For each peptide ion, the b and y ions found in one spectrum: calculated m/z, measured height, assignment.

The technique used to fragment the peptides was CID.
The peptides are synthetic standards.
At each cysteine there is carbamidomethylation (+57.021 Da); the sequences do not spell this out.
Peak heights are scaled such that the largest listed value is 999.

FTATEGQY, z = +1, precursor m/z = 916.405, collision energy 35
310.140 30 y2
367.161 104 y3
421.208 45 b4
496.204 164 y4
550.251 328 b5
597.251 298 y5
607.272 119 b6
668.289 313 y6
735.331 999 b7
769.336 15 y7

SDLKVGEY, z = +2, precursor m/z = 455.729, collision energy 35
182.081 320 y1
203.066 420 b2
311.124 30 y2
316.150 160 b3
354.700 70 y6^2
365.193 30 b7^2
368.145 70 y3
412.213 20 y7^2
444.245 80 b4
467.214 240 y4
543.314 100 b5
595.309 500 y5
600.335 40 b6
708.393 999 y6
729.378 549 b7
823.420 30 y7

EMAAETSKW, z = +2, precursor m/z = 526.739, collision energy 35
205.097 939 y1
261.090 120 b2
325.661 20 y5^2
332.127 70 b3
333.192 390 y2
361.179 40 y6^2
396.698 140 y7^2
403.165 70 b4
420.224 569 y3
424.695 460 b8^2
462.218 20 y8^2
521.272 390 y4
532.207 20 b5
633.255 80 b6
650.314 999 y5
720.287 70 b7
721.352 450 y6
792.389 480 y7
848.382 639 b8

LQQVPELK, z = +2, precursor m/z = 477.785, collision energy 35
147.113 10 y1
242.150 400 b2
260.197 110 y2
370.208 130 b3
421.243 90 y7^2
469.277 470 b4
486.292 300 y4
585.361 210 y5
695.372 110 b6
713.419 999 y6
808.456 40 b7

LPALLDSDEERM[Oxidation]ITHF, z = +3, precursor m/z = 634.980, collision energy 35
211.144 20 b2
282.181 40 b3
303.145 10 y2
395.265 30 b4
475.232 50 y7^2
508.349 30 b5
539.753 40 y8^2
597.266 999 y9^2
620.314 20 b11^2
623.376 30 b6
640.782 30 y10^2
698.296 160 y11^2
754.838 290 y12^2
811.380 190 y13^2
825.435 20 b8
846.898 430 y14^2
869.427 70 b15^2
895.425 130 y15^2
954.478 10 b9

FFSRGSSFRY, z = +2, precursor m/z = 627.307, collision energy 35
295.144 100 b2
480.238 100 y8^2
536.770 999 b9^2
538.277 200 b4
716.336 400 y6
769.363 100 b7
916.431 200 b8

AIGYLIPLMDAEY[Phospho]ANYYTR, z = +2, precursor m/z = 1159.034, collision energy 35
405.213 50 b4
439.230 30 y3
518.297 130 b5
602.293 30 y4
631.381 170 b6
716.336 30 y5
728.434 10 b7
787.373 40 y6
841.518 20 b8
843.847 120 y13^2
900.389 80 y14^2
972.559 40 b9
1030.403 60 y7
1038.463 20 y16^2
1066.974 50 y17^2
1087.586 30 b10
1123.516 10 y18^2
1230.483 80 y9
1287.665 10 b12
1345.510 120 y10
1476.550 60 y11
1530.695 30 b13
1589.634 30 y12
1601.732 10 b14
1686.687 999 y13
1715.775 10 b15
1799.771 70 y14
1878.838 20 b16
1912.855 20 y15